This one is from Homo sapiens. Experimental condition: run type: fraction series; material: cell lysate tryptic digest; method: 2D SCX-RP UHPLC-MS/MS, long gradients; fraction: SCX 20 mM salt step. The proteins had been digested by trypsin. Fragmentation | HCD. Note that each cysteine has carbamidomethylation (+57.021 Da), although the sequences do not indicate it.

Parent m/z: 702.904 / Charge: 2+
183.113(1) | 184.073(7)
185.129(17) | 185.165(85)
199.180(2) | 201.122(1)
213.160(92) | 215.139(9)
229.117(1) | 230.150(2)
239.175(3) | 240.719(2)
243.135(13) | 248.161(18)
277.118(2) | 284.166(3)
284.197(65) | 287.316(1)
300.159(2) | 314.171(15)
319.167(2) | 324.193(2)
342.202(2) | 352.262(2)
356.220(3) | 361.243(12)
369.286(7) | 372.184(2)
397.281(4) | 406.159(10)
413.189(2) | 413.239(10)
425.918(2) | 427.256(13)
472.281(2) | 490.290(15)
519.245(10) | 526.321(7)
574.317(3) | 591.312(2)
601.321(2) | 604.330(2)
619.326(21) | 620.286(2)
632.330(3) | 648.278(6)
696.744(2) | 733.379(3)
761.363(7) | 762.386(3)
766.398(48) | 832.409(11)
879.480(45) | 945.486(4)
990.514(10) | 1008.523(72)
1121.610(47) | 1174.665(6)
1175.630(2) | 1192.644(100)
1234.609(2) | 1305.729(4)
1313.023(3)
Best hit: VLALELFEQ(+0.98)ITK [0.99]
Mods: deamidation on Q9
Formula: C66H109N13O20
Intensity explained: 88%
Bond coverage: 10 of 11
Source protein: Interferon-induced, double-stranded RNA-activated protein kinase (EIF2AK2, P19525)
Order not shown by the fragments: T11-K12
Identified fragments:
int(LA): 185.129
a2: 185.165
b2: 213.160
int(IT): 215.139
y2-18: 230.150
int(LE): 243.135
y2: 248.161
int(FE): 277.118
b3: 284.197
int(ALE): 314.171
int(LEL): 356.220
y3: 361.243
a4: 369.286
b4: 397.281
int(FEQ(+0.98)): 406.159
int(LALE): 427.256
y4-18: 472.281
y4: 490.290
int(ELFE): 519.245
b5: 526.321
y5-18: 601.321
y5: 619.326
y6: 766.398
y7: 879.480
y8-18: 990.514
y8: 1008.523
y9: 1121.610
y10-17: 1175.630
y10: 1192.644
y11: 1305.729